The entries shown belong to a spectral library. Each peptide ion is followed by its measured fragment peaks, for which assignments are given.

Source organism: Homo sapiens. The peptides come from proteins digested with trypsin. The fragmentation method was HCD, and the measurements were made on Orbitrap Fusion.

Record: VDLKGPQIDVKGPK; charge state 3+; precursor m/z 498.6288
'110.071' '24'; '120.081' '19'; '129.102' '100' y(1)-H2O; '136.075' '34'; '147.113' '17' y(1); '148.155' '14'; '155.081' '10'; '169.097' '12'; '173.128' '29'; '175.119' '37'
'185.165' '20'; '187.108' '12' a(2); '201.123' '21'; '215.139' '8'; '242.150' '12'; '270.194' '12'; '272.164' '16'; '301.188' '20' y(3); '355.282' '8'; '368.194' '14'
'377.212' '13'; '383.280' '12'; '385.713' '20'; '481.275' '10'; '487.014' '8'; '494.024' '11'; '519.803' '12' y(10)(2+); '528.348' '8' y(5); '583.847' '24' y(11)(2+); '584.360' '10'
'640.392' '29' y(12)(2+); '643.376' '15' y(6); '654.380' '21'; '697.903' '38' y(13)(2+); '738.425' '8' b(7); '755.371' '15'; '770.428' '10'; '796.458' '10'; '867.483' '10' y(8)-NH3; '1038.596' '23' y(10)
Assignment confidence: firm

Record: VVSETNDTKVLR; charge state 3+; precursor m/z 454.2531
'110.071' '15'; '120.081' '37'; '129.093' '9'; '129.102' '69'; '147.112' '12'; '171.149' '100' a(2); '175.119' '52' y(1); '189.087' '30' int. SE-CO; '199.144' '22' b(2); '217.082' '31' int. SE
'231.113' '29'; '233.165' '13'; '249.124' '23'; '251.143' '28'; '277.119' '9'; '288.204' '15' y(2); '333.189' '16'; '359.202' '9'; '361.187' '15'; '387.272' '20' y(3)
'388.874' '9'; '404.224' '21'; '423.247' '15' y(7)(2+); '459.744' '9'; '473.769' '37' y(8)(2+); '477.278' '10'; '501.279' '50'; '515.367' '11' y(4); '561.319' '15'; '573.295' '13' y(10)-NH3(2+)
'581.810' '57' y(10)(2+); '616.416' '32' y(5); '624.322' '9'; '630.327' '10'; '631.332' '11'; '698.362' '9'; '731.442' '25' y(6); '845.491' '28' y(7); '939.510' '12'; '946.530' '40' y(8)
Assignment confidence: firm